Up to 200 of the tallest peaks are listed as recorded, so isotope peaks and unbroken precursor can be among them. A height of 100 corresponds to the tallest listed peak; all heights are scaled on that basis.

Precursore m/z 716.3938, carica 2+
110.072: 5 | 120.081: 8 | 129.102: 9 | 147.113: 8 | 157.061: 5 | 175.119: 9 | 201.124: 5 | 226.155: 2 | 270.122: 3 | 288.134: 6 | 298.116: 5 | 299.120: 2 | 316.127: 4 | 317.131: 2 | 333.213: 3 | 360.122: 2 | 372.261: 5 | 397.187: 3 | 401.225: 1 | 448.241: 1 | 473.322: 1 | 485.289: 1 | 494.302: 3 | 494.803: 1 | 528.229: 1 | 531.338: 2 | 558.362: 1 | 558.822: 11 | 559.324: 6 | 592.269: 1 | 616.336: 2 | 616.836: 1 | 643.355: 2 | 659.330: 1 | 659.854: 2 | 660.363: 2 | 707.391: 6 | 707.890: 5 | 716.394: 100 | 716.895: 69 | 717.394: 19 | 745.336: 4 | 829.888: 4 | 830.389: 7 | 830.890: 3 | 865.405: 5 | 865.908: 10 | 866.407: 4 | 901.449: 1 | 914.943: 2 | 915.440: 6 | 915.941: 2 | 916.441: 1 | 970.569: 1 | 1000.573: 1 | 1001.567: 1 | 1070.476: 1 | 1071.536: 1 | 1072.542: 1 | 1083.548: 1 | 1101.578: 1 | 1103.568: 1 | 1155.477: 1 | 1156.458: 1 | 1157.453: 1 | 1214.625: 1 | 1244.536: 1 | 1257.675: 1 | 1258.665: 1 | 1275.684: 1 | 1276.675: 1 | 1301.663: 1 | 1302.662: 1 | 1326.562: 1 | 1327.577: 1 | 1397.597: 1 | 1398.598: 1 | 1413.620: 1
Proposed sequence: LSDETLLEISRR 0.99
Calculated mass: 1430.7729 Da | Intensity explained: 65% | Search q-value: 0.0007
Matched peaks: parent++ = 716.394; parent++ isotope = 716.895; parent++ 2nd isotope = 717.394; y9++ = 558.822; y1+ = 175.119; parent-H2O++ = 707.391; y9++ isotope = 559.324; b2+ = 201.124; parent-H2O++ isotope = 707.890; y8++ = 494.302; y5-NH3+ = 643.355; y10++ = 616.336; y11++ = 659.854; y4+ = 531.338; y10++ isotope = 616.836; b11+ = 1257.675; b6+ = 659.330; b5-H2O+ = 528.229; y3-NH3+ = 401.225; y8++ isotope = 494.803; y8-NH3+ = 970.569; b10+ = 1101.578; y11-NH3+ = 1301.663; y10-NH3+ = 1214.625; b8+ = 901.449; y11-NH3+ isotope = 1302.662; b10-H2O+ = 1083.548

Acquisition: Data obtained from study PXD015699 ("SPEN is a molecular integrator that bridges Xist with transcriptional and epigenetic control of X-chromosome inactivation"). The analysed material came from Mus musculus. Conditions of this sample: material: nuclear extract; extract: GFP-trap immunoprecipitate. Digestion of the proteins employed trypsin. MS2 spectra: HCD, acquired on Q Exactive HF-X.